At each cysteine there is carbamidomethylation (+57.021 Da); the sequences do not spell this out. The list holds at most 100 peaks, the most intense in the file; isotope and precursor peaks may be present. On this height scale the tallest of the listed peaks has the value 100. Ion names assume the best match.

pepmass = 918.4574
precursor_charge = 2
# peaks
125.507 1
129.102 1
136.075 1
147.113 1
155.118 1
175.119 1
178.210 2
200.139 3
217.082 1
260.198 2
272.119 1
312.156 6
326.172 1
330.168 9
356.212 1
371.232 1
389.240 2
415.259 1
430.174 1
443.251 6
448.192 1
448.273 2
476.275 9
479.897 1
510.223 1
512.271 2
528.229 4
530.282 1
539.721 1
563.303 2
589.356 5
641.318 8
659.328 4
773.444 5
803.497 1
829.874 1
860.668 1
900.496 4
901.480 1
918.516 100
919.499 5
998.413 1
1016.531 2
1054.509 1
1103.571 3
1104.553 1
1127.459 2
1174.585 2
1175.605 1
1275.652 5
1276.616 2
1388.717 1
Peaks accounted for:
y1-H2O+ 129.102
y1+ 147.113
int PLD 326.172
b4-H2O+ 430.174
b4+ 448.192
y4+ 448.273
y5+ 563.303
y7+ 773.444
y9+ 1016.531
y10+ 1103.571
y11+ 1174.585
y12+ 1275.652
y13+ 1388.717
Peptide: MTQSLTASDQPLDLSTK, 0.99
Mods: none; Protein's organism: Trichoplusia ni; Measured neutral mass: 1834.900 Da; Order not fixed by the main ion series: M1-S4, D9-Q10, P11-L12, L14-T16

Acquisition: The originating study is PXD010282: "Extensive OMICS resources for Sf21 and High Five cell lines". Organisms in this study: Spodoptera frugiperda and Trichoplusia ni. The protease used was trypsin. Note that fragments of known charge are reported as if singly charged.